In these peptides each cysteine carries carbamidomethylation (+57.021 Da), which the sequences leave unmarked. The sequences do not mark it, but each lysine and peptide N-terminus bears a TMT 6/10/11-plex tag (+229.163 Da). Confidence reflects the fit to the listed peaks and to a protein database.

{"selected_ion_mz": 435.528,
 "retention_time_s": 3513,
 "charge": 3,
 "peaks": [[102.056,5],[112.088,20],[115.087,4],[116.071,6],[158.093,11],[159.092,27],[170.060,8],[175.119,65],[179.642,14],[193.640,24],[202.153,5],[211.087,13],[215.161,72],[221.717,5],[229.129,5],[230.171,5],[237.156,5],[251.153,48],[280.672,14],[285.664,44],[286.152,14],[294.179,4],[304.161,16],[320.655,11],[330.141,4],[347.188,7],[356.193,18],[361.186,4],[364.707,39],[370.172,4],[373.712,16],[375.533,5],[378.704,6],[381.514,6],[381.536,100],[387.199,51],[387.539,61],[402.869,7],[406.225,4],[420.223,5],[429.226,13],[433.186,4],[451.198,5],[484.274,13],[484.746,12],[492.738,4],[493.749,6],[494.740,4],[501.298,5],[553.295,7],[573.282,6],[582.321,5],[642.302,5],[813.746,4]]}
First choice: RDS(ph)WM(ox)ER
Estimated confidence: 99%
Mods: phosphorylation on S3 and oxidation on M5
Matched intensity: 43%
Bond coverage: 5 of 6
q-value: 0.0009
From protein: Disks large-associated protein 3 (Dlgap3, Q6PFD5)
Location: 769-775
Matched peaks: 102.06 (imm(E)), 112.09 (imm(R-NH3)), 158.09 (y1-NH3), 159.09 (imm(W)), 175.12 (y1), 193.64 (b1++), 230.17 (tag ion), 251.15 (b2++), 285.66 (b3-H3PO4++), 286.15 (y2-H2O), 304.16 (y2), 378.70 (b4-H3PO4++), 387.20 (y3-CH4SO), 402.87 (precursor-H3PO4+++), 433.19 (y3-H2O), 451.20 (y3), 484.27 (b2-NH3), 501.30 (b2), 573.28 (y4-CH4SO)

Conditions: Sample species: Mus musculus. Experimental condition: method: TMT labelled, phosphopeptide enrichment, LC-MS/MS. The proteins were cleaved with trypsin. Note that fragmentation was by HCD.